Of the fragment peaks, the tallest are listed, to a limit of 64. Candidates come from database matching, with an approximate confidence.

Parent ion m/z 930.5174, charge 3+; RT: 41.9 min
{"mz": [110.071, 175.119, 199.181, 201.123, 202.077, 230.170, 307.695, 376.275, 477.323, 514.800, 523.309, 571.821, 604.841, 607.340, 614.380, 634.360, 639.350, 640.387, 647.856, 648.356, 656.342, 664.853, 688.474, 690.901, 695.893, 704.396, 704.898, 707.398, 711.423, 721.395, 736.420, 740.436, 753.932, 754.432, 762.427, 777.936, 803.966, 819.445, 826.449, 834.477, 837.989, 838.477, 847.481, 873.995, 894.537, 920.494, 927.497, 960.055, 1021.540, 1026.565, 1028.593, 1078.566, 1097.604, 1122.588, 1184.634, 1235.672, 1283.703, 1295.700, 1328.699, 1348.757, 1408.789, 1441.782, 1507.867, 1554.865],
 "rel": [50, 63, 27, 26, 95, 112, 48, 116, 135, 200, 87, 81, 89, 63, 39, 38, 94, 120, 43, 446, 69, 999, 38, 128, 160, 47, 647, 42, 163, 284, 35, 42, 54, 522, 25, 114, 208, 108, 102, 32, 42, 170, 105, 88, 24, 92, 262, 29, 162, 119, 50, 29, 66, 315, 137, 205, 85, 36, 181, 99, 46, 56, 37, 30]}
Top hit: [TMT6plex]-RLDTVVDNADIIITTTGNFNIVR
Reliability: very high
Could also be: n/a
PTMs: a TMT 6/10/11-plex tag on the N-terminus; Formula: C119[13C]4H206N33[15N]O39; Monoisotopic mass: 2788.5286 Da; Precursor error: +0.6 ppm; Intensity explained: 42%; Bond coverage: 13 of 22; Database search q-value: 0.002; Neutral mass: 2788.530 Da
Annotated peaks: y1 = 175.119, int TV = 201.123, tag ion = 230.170, b3(2+) = 307.695, b7(2+) = 514.800, b8(2+) = 571.821, b9(2+) = 607.340, b3 = 614.380, b10-NH3(2+) = 656.342, b10(2+) = 664.853, b11(2+) = 721.395, y6 = 762.427, b12(2+) = 777.936, y7 = 819.445, b13(2+) = 834.477, y8 = 920.494, y9 = 1021.540, b7 = 1028.593, y10 = 1122.588, y11 = 1235.672, b10 = 1328.699, y12 = 1348.757, b11 = 1441.782, b12 = 1554.865

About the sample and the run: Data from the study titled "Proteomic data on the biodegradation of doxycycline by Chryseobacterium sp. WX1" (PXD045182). This one is from Chryseobacterium sp. P567. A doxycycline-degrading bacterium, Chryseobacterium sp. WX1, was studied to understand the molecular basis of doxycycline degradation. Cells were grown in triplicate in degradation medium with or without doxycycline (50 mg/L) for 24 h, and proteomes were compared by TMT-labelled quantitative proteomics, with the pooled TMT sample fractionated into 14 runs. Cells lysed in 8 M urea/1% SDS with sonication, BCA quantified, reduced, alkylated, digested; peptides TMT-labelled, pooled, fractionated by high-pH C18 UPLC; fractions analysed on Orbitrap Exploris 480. Recorded for this sample: strain: WX1; material: cells; time: 24 h; medium: doxycycline degradation medium. Proteolytic enzyme: trypsin. Note that the data were acquired on Orbitrap Exploris 480 with HCD fragmentation.